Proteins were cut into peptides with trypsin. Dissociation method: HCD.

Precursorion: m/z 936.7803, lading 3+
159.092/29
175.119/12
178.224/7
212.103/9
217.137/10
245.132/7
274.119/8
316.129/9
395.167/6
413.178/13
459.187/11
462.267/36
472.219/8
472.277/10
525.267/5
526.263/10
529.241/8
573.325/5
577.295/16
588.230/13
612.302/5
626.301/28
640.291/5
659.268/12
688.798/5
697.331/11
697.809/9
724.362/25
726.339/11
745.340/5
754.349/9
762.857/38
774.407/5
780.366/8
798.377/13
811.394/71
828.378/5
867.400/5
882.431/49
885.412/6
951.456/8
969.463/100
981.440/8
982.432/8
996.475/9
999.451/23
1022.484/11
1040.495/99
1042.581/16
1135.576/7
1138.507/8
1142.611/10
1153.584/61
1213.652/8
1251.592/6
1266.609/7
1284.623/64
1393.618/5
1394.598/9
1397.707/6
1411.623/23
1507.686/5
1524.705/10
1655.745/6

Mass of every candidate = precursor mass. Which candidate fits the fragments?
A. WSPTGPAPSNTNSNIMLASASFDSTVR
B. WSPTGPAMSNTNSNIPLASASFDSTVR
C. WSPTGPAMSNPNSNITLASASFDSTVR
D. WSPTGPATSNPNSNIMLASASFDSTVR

Candidate D. b and y ions matched: 19 for A, 16 for B, 16 for C and 21 for D.

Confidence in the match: 0.99
Matched peaks: 159.092 [imm W], 175.119 [y(1)], 212.103 [int(NP)], 217.137 [int(IM-CO)], 245.132 [int(IM)], 274.119 [b(2)], 413.178 [int(SNPN)], 462.267 [y(4)], 472.219 [b(4)], 525.267 [int(PTGPAT)], 526.263 [int(PNSNI)], 529.241 [b(5)], 577.295 [y(5)], 697.331 [b(7)], 724.362 [y(6)], 780.366 [b(8)-H2O], 798.377 [b(8)], 811.394 [y(7)], 867.400 [b(9)-H2O], 882.431 [y(8)], 885.412 [b(9)], 951.456 [y(9)-H2O], 969.463 [y(9)], 981.440 [b(10)-H2O], 982.432 [b(10)-NH3], 999.451 [b(10)], 1022.484 [y(10)-H2O], 1040.495 [y(10)], 1135.576 [y(11)-H2O], 1153.584 [y(11)], 1266.609 [y(12)-H2O], 1284.623 [y(12)], 1393.618 [b(14)-H2O], 1394.598 [b(14)-NH3], 1397.707 [y(13)], 1411.623 [b(14)], 1507.686 [b(15)-NH3], 1524.705 [b(15)], 1655.745 [b(16)]